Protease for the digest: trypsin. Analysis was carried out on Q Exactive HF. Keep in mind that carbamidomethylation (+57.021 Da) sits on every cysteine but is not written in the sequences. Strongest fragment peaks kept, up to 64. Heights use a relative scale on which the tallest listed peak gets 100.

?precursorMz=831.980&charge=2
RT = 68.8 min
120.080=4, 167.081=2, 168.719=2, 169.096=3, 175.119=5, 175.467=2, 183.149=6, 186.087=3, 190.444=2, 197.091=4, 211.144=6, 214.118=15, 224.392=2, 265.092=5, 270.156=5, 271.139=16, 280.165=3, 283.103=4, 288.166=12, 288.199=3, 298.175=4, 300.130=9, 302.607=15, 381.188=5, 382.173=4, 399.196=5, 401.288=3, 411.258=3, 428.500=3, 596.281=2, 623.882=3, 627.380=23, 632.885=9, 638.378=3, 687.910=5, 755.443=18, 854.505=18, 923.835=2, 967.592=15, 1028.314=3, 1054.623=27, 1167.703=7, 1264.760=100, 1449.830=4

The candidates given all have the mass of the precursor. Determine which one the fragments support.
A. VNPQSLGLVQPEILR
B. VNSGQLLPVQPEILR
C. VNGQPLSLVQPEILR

VNGQPLSLVQPEILR, listed as C.

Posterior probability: 99%
Matched peaks:
175.119: y(1)
288.199: y(2)
401.288: y(3)
627.380: y(5)
755.443: y(6)
854.505: y(7)
967.592: y(8)
1054.623: y(9)
1167.703: y(10)
1264.760: y(11)
632.885: y(11)^2
1449.830: y(13)
214.118: b(2)
271.139: b(3)
399.196: b(4)
623.882: y(11)-18^2
687.910: y(12)-18^2
197.091: b(2)-17
381.188: b(4)-18
382.173: b(4)-17
183.149: int(PL-28)
186.087: int(GQ)
211.144: int(PL)
280.165: int(PLS-18)
298.175: int(PLS)
300.130: int(NGQ)
411.258: int(PLSL)